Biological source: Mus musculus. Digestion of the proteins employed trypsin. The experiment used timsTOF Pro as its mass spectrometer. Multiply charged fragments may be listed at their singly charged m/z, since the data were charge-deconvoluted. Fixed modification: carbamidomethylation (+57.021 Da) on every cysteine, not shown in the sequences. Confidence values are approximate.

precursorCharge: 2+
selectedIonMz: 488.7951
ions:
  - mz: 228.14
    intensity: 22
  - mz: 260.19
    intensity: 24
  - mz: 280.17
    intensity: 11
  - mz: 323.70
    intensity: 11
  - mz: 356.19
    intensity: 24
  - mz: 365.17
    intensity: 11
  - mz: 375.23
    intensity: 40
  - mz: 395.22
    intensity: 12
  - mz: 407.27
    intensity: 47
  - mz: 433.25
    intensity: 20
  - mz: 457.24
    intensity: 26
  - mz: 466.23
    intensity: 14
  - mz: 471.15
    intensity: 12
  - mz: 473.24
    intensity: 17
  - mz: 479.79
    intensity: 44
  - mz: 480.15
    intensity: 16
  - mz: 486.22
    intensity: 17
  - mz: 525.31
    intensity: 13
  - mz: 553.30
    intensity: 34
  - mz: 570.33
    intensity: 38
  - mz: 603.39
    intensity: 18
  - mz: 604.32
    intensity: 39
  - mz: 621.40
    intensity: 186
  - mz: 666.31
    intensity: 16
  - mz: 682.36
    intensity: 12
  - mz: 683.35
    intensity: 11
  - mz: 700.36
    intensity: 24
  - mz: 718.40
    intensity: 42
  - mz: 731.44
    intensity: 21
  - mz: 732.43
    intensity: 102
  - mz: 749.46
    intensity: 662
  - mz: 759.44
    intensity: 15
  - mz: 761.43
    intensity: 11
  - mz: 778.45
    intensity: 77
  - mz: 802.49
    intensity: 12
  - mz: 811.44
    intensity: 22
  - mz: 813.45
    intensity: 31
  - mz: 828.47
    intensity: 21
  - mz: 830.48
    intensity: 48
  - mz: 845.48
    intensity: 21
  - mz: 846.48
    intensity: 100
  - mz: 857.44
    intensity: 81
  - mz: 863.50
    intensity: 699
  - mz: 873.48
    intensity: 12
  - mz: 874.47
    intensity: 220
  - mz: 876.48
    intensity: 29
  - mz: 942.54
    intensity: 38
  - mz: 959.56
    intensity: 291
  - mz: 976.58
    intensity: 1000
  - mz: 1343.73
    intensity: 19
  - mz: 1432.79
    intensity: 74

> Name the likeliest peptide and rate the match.
LNQK(+86.04)FIK 0.90

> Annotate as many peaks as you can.
260.19 -> y(2) +IK | 407.27 -> y(3) +F | 621.40 -> y(4) +K(+86.04) | 749.46 -> y(5) +Q | 375.23 -> y(5)++ | 863.50 -> y(6) +N | 228.14 -> b(2) +LN | 356.19 -> b(3) +Q | 570.33 -> b(4) +K(+86.04) | 830.48 -> b(6) +FI | 603.39 -> y(4)-H2O | 732.43 -> y(5)-NH3 | 846.48 -> y(6)-NH3 | 553.30 -> b(4)-NH3 | 700.36 -> b(5)-NH3 | 813.45 -> b(6)-NH3 | 802.49 -> a(6) | 479.79 -> precursor-H2O++ | 976.58 -> precursor | 457.24 -> int(NQK(+86.04))

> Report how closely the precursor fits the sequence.
m/z (calc) = 488.7949; error = +0.3 ppm.

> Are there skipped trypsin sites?
The peptide contains none.

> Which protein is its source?
Epithelial cell adhesion molecule (Epcam, Q99JW5), residues 176 to 182.

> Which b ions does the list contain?
b2, b3, b4 and b6.